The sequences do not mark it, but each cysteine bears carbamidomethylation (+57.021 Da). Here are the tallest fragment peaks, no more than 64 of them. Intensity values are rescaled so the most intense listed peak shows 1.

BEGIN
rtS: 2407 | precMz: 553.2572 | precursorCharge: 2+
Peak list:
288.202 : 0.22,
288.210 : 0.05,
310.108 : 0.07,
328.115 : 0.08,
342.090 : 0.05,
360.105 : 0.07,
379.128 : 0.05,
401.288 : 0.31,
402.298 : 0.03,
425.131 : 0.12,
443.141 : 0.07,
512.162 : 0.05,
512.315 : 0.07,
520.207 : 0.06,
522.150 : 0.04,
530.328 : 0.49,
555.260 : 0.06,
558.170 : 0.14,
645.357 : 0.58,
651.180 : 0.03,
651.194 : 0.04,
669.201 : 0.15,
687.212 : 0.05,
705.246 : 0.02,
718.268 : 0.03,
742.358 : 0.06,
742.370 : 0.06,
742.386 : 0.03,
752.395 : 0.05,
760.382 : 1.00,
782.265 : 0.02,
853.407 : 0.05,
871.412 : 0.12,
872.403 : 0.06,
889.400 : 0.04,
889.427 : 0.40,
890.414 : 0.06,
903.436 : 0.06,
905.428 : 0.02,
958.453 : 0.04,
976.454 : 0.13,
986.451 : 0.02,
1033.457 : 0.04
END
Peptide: ESEDDELIR [0.99]
Chemical formula: C44H72N12O21; Error: +5.7 ppm; Bonds covered: 7 of 8; Neutral mass: 1104.500 Da; Order not fixed by the main ion series: I8-R9
Peak labels:
760.38 → y6
645.36 → y5
530.33 → y4
889.43 → y7
401.29 → y3
288.20 → y2
558.17 → b5-H2O
976.45 → y8
871.41 → y7-H2O
328.12 → b3-H2O
443.14 → b4-H2O
512.32 → y4-H2O
360.11 → int EDD
872.40 → y7-NH3
742.37 → y6-H2O
687.21 → b6-H2O
342.09 → int EDD-H2O
958.45 → y8-H2O

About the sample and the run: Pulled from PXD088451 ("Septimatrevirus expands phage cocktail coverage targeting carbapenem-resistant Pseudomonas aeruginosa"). Digestion enzyme: trypsin. Mass spectrometer: timsTOF HT.